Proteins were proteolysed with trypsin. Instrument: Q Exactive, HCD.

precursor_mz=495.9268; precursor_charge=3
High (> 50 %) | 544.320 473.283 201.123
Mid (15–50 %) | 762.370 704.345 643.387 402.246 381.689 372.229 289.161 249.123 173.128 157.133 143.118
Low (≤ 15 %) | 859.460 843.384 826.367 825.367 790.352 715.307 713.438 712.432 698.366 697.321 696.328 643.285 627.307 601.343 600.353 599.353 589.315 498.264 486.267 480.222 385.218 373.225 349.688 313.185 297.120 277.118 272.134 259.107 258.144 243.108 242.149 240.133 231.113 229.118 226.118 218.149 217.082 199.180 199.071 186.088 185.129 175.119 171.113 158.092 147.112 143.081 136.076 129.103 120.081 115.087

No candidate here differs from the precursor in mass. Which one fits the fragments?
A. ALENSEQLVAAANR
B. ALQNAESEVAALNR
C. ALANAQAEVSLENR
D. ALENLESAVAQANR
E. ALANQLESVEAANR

Answer: B
Matches (b and y ions) = 5 for A, 12 for B, 3 for C, 3 for D and 4 for E.

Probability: 99%
Annotated peaks: 115.087 (internal-AA-CO), 143.081 (internal-AA), 143.118 (internal-VA-CO), 157.133 (a2), 158.092 (y1-NH3), 171.113 (internal-VA), 175.119 (y1), 185.129 (b2), 186.088 (internal-NA), 199.071 (internal-ES-H2O), 201.123 (internal-EV-CO), 217.082 (internal-ES), 229.118 (internal-EV), 242.149 (internal-LQ), 243.108 (internal-QN), 272.134 (y2-NH3), 289.161 (y2), 313.185 (b3), 385.218 (y3-NH3), 402.246 (y3), 473.283 (y4), 498.264 (b5), 544.320 (y5), 627.307 (b6), 643.387 (y6), 696.328 (b7-H2O), 697.321 (b7-NH3), 825.367 (b8-H2O), 826.367 (b8-H2O 13C), 843.384 (b8), 859.460 (y8)